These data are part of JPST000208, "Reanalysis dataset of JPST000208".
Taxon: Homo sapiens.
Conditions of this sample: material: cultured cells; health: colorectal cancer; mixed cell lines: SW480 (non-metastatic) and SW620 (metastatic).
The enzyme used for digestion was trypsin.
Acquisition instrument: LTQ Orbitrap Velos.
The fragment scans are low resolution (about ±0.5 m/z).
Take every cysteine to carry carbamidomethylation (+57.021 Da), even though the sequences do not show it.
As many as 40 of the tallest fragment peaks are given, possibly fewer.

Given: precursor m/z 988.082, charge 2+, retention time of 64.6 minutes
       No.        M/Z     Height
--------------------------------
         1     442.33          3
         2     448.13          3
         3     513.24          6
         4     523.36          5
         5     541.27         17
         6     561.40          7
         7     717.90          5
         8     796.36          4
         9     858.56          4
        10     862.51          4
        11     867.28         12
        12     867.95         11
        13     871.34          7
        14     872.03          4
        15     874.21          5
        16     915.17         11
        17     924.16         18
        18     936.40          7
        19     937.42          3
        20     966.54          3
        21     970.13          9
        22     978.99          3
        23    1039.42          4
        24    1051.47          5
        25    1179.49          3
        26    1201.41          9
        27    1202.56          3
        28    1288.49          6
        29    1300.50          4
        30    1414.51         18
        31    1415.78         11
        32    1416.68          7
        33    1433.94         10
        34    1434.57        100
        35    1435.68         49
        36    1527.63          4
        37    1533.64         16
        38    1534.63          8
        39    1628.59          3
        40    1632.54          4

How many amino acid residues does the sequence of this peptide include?
The peptide is 18 residues long.

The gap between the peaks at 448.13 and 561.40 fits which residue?
The gap is 113.27, which matches leucine or isoleucine (L/I), residue mass 113.08.

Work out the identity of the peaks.
y4 448.13 | y5 +L 561.40 | y8 +FID 936.40 | y9 +D 1051.47 | y10 +K 1179.49 | y13 +PSA 1434.57 | y13++ 717.90 | y14 +V 1533.64 | y16++ +TV 867.28 | b4 442.33 | b5 +V 541.27 | b8 +PSA 796.36 | b10 +KD 1039.42 | b13 +FID 1414.51 | b14 +L 1527.63 | b15 +T 1628.59 | b5-H2O 523.36 | a5 513.24 | b17++ or y17-H2O++ 915.17 | y17++ or b9 924.16 | precursor-H2O++ 978.99 | y8 isotope 937.42 | y13 isotope 1435.68 | y14 isotope 1534.63

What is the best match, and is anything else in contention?
KITVVPSAKDFIDLTLSK
Probability correct: 99%

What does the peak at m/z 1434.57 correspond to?
The peak at m/z 1434.57 comes from y13, that is, the last 13 residues (PSAKDFIDLTLSK), charge 1+.